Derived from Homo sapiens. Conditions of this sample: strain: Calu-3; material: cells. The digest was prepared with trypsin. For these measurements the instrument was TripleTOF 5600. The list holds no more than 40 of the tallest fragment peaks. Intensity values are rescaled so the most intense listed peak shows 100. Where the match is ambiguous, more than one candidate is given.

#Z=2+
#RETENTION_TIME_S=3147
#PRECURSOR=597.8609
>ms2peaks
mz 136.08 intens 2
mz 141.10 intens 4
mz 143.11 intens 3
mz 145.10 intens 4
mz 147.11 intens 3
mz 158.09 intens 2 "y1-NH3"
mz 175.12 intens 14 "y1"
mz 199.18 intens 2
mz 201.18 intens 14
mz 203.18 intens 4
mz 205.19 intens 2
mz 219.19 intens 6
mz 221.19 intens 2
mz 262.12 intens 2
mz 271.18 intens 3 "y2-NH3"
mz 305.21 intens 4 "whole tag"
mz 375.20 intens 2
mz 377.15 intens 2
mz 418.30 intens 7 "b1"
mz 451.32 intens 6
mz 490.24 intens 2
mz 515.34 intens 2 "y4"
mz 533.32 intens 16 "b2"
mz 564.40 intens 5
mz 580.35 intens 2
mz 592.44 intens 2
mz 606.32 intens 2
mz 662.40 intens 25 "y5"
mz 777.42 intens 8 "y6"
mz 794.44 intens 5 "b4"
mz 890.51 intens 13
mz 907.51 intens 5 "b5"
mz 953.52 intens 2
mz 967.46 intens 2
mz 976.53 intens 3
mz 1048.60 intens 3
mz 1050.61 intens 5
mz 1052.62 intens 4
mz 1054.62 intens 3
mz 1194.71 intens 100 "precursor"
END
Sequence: (itraq8)-LDFNLIR
Match confidence: secure, 99%
Molecular formula: C48[13C]7H91N14[15N]O14; Calculated monoisotopic mass: 1193.7075 Da; Intensity explained: 64%; Species: Homo sapiens